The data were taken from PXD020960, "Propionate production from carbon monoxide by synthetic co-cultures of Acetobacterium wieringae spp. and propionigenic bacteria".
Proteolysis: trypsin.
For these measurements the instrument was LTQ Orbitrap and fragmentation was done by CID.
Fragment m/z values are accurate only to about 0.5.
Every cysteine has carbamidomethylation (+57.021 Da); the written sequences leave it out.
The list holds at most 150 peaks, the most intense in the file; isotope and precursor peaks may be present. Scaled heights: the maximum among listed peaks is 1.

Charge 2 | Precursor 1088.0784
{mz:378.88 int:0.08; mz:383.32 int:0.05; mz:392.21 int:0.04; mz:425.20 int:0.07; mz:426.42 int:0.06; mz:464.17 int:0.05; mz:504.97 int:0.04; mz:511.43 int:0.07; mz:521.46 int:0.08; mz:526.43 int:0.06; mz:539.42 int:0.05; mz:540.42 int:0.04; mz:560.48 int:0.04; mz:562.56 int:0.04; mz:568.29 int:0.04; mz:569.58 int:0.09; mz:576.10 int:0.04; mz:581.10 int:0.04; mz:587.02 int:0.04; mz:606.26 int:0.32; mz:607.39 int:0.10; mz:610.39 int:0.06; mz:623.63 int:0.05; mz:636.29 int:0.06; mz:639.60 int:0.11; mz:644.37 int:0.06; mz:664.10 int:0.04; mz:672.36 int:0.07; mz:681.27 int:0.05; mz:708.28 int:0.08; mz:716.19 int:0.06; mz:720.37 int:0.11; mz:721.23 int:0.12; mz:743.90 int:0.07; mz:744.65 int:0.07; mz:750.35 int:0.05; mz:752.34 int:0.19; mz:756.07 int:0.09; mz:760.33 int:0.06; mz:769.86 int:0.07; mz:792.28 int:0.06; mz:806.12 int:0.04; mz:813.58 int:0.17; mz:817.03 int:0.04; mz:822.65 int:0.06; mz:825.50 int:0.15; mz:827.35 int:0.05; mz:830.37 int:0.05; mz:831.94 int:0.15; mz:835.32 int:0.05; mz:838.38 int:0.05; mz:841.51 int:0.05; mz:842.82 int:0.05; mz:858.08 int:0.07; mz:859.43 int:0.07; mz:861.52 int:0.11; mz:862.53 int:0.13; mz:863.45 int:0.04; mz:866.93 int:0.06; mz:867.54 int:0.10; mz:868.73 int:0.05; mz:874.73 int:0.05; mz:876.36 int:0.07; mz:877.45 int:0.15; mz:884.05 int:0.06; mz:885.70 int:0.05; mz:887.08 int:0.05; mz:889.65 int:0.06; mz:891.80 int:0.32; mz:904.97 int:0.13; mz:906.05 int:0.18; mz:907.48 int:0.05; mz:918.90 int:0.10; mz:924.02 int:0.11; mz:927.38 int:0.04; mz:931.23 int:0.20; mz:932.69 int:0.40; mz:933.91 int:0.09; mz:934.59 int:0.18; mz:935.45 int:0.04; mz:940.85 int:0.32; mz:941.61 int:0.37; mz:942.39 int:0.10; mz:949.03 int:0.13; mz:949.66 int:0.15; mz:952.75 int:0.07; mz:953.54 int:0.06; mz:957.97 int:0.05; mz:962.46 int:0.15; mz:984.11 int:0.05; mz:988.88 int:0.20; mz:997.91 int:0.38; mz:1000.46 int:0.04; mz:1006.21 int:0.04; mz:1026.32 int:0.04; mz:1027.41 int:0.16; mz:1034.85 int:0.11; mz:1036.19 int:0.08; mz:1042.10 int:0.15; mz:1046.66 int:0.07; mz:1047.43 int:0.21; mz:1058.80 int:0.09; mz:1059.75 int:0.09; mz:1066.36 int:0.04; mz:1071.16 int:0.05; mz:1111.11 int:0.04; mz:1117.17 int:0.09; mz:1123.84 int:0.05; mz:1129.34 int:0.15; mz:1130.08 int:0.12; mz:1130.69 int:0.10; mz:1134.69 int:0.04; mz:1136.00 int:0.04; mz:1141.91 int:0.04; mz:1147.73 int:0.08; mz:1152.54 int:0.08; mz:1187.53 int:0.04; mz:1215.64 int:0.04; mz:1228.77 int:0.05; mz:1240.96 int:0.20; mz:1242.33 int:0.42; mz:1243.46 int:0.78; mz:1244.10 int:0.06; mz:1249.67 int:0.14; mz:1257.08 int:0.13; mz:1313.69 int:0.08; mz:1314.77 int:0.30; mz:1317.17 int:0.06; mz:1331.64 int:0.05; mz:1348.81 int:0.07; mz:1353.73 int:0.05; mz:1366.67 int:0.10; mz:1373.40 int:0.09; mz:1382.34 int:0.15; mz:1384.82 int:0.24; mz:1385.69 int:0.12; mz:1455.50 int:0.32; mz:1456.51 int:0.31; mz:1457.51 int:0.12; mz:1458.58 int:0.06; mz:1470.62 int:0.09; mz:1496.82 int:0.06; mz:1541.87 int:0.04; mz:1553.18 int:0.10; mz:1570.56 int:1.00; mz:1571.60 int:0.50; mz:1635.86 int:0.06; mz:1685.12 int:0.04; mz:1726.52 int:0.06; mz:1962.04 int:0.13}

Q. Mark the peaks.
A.
y5	606.26
y6	720.37
y8	862.53
b11	1129.34
b12	1242.33
b13	1313.69
b14	1384.82
b15	1455.50
b18++	891.80
b19++	940.85
b20++	997.91
b14-H2O	1366.67
a6	568.29
a8	830.37
y5 iso1	607.39
y8 iso1	863.45
b14 iso1	1385.69
b15 iso1	1456.51

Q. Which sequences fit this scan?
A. KSPLVAFDAEAIAAANPDVIY, very high

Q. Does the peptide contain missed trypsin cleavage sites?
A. 1 in total, after K1.